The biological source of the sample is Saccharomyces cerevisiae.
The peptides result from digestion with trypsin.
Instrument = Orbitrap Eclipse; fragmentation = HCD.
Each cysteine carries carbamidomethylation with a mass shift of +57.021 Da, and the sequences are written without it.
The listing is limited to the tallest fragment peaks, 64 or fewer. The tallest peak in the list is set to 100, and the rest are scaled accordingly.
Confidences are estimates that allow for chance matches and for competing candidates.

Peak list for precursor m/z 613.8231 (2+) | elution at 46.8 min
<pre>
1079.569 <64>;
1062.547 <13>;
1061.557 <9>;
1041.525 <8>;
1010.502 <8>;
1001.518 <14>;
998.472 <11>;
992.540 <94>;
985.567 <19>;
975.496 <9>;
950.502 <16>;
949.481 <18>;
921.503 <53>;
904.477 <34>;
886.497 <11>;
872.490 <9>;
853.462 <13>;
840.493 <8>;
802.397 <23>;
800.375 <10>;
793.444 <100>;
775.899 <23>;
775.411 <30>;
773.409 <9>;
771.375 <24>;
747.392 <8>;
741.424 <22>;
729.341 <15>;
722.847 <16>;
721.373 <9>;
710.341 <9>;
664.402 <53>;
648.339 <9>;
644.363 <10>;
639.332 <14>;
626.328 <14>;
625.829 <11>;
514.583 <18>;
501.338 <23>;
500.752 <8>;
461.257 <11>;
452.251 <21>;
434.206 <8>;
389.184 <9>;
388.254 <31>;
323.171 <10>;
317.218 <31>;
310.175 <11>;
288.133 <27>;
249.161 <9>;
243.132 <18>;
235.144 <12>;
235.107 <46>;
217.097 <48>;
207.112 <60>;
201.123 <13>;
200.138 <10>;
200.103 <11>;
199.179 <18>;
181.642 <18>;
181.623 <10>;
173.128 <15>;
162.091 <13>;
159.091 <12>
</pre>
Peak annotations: 317.218 [y3], 388.254 [y4], 501.338 [y5], 664.402 [y6], 793.444 [y7], 921.503 [y8], 461.257 [y8++], 992.540 [y9], 1079.569 [y10], 235.107 [b2], 434.206 [b4], 904.477 [y8-NH3], 452.251 [y8-H2O++], 1061.557 [y10-H2O], 1062.547 [y10-NH3], 217.097 [b2-H2O], 288.133 [b3-H2O], 207.112 [a2], 200.103 [int AQ]
Possible identities:
1. FSAQEYLAGLK [0.99]
Explained intensity: 55% | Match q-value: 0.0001 | Protein's organism: Saccharomyces cerevisiae | Residues the ladder does not order: G9-K11